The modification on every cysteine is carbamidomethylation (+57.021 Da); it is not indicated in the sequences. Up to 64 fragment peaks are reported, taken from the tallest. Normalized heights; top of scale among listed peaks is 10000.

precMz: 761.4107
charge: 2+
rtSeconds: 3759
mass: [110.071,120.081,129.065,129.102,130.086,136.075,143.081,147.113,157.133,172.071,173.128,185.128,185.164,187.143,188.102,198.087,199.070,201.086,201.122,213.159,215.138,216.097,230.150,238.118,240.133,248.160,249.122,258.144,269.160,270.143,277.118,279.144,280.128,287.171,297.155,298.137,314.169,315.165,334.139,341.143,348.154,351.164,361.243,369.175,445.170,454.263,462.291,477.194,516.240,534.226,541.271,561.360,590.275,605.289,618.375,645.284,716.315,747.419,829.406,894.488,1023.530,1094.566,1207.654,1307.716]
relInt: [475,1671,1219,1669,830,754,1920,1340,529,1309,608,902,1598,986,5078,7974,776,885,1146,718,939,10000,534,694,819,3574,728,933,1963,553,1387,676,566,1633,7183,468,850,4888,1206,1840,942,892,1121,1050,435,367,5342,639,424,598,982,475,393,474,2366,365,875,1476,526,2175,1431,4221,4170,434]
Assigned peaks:
b2: 216.097
b2-18: 198.087
b3-18: 297.155
y4: 462.291
a2: 188.102
b3: 315.165
y10: 1094.566
y11: 1207.654
y2: 248.160
y6: 618.375
y8: 894.488
F immonium: 120.081
y1-18: 129.102
a3: 287.171
internal VI-28: 185.164
y7: 747.419
y9: 1023.530
internal EF: 277.118
y1: 147.113
internal FEG: 334.139
internal TV: 201.122
y3: 361.243
internal TI-28: 187.143
internal AEF: 348.154
internal TI: 215.138
internal GVT: 258.144
internal IA: 185.128
internal AE: 201.086
internal IAE: 314.169
y1-17: 130.086
internal GVT-18: 240.133
b2-17: 199.070
internal EF-28: 249.122
internal VI: 213.159
internal AEFE: 477.194
internal TV-28: 173.128
y2-18: 230.150
internal IA-28: 157.133
y5: 561.360
b3-17: 298.137
Candidate sequences:
1. NTVIAEFEGVTITK [secure, 99%]
Chemical formula: C68H112N16O23; Matched intensity: 81%; Precursor neutral mass: 1520.807 Da; Order not shown by the fragments: N1-T2

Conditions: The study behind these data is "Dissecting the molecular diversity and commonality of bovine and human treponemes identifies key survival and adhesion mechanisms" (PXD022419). The sample: material: cell pellet. Protein cleavage by trypsin. The mass spectrometer was Q Exactive.